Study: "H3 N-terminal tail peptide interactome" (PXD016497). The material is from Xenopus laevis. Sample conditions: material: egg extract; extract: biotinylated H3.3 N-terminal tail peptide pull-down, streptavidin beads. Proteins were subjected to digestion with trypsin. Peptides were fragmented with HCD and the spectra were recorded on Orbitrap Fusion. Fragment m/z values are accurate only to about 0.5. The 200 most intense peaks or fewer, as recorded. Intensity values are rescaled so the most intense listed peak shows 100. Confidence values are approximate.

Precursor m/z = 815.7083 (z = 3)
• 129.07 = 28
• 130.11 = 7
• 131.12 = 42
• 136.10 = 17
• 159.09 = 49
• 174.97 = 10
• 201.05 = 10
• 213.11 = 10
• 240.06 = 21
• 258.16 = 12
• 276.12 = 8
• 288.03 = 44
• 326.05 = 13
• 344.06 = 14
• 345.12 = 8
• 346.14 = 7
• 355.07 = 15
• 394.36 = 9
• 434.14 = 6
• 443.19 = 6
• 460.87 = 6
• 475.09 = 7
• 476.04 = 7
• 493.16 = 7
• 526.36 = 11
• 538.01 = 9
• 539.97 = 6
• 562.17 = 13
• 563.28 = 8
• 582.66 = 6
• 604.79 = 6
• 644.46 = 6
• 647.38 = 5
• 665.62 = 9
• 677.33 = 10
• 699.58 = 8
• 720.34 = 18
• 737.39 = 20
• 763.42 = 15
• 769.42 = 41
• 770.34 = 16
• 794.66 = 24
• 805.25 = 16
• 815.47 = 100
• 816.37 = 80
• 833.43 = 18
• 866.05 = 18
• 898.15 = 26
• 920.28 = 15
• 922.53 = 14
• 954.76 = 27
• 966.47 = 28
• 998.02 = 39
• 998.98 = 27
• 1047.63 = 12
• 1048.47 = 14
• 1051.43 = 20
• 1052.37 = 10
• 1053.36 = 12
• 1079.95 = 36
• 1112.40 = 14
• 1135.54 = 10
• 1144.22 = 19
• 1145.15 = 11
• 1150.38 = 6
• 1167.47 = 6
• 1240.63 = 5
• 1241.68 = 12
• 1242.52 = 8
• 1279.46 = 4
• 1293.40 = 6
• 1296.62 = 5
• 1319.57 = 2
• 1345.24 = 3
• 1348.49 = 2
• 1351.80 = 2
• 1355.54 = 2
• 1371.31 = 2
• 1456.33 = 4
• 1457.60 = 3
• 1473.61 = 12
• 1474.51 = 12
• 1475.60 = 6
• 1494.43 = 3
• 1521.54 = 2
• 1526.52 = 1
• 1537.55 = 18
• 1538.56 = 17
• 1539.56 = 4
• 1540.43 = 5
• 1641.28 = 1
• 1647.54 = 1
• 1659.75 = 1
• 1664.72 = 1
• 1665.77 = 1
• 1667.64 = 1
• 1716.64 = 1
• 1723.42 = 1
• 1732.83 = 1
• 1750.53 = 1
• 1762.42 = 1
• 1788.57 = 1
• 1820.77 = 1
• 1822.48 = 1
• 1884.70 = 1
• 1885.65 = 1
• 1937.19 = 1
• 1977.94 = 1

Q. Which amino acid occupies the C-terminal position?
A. R = arginine.

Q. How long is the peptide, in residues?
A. 20 residues long.

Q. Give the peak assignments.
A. 174.97: y1 +R, 434.14: y3 +QM, 562.17: y4 +K, 677.33: y5 +D, 805.25: y6 +Q, 920.28: y7 +D, 460.87: y7(2+), 1051.43: y8 +M, 526.36: y8(2+), 582.66: y9(2+) +I, 1293.40: y10 +E, 647.38: y10(2+), 1537.55: y12 +PM[Oxidation], 769.42: y12(2+), 1665.77: y13 +K, 833.43: y13(2+), 898.15: y14(2+) +E, 954.76: y15(2+) +I, 998.02: y16(2+) +S, 1079.95: y17(2+) +Y, 1144.22: y18(2+) +E, 159.09: b2 +SA, 288.03: b3 +E, 538.01: b5 +YS, 763.42: b13(2+), 131.12: a2, 136.10: immonium Y, 1052.37: y8 13C, 1538.56: y12 13C

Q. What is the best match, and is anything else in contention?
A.
- SAEYSIEKPM[Oxidation]EIMDQDKQMR, 99%

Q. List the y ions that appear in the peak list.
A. y1, y3, y4, y5, y6, y7, y8, y9, y10, y12, y13, y14, y15, y16, y17 and y18.

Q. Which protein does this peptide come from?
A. Intracellular hyaluronan-binding protein 4.S (habp4.S, Q6NRY1), residues 140 to 159; number of other genes with the same peptide: 1.